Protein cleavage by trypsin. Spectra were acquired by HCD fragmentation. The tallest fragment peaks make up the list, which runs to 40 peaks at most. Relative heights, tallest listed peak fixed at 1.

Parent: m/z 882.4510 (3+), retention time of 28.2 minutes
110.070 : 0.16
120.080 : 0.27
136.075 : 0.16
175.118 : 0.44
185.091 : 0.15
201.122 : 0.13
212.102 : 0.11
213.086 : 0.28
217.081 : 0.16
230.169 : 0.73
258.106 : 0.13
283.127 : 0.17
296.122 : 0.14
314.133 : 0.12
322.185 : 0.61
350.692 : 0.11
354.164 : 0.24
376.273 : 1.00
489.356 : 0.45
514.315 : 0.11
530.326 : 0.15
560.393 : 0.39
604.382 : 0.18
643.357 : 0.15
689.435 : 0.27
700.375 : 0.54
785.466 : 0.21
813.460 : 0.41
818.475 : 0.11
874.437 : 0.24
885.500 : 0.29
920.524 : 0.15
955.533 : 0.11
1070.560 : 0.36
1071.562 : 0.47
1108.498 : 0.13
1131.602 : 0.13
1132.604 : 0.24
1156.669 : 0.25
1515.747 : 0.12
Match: [+229.1629]-IGNEGLAADLTDDPDTEEALK[+229.1629] (prob. 0.99)
Chemical formula: C107[13C]8H187N25[15N]2O43 | Precursor error: -6.6 ppm | Share of listed intensity explained: 55% | Bonds covered: 12 of 20 | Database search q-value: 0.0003
Ions assigned:
110.070 : 0.16 (none)
120.080 : 0.27 (none)
136.075 : 0.16 (none)
175.118 : 0.44 (none)
185.091 : 0.15 (none)
201.122 : 0.13 (none)
212.102 : 0.11 (none)
213.086 : 0.28 (none)
217.081 : 0.16 (none)
230.169 : 0.73 (intact tag)
258.106 : 0.13 (AAD internal)
283.127 : 0.17 (none)
296.122 : 0.14 (PDT-H2O internal)
314.133 : 0.12 (PDT internal)
322.185 : 0.61 (none)
350.692 : 0.11 (none)
354.164 : 0.24 (none)
376.273 : 1.00 (y1+)
489.356 : 0.45 (y2+)
514.315 : 0.11 (b3+)
530.326 : 0.15 (none)
560.393 : 0.39 (y3+)
604.382 : 0.18 (none)
643.357 : 0.15 (b4+)
689.435 : 0.27 (y4+)
700.375 : 0.54 (b5+)
785.466 : 0.21 (a6+)
813.460 : 0.41 (b6+)
818.475 : 0.11 (y5+)
874.437 : 0.24 (none)
885.500 : 0.29 (none)
920.524 : 0.15 (none)
955.533 : 0.11 (b8+)
1070.560 : 0.36 (b9+)
1071.562 : 0.47 (b9+ M+1)
1108.498 : 0.13 (none)
1131.602 : 0.13 (y8+)
1132.604 : 0.24 (none)
1156.669 : 0.25 (none)
1515.747 : 0.12 (none)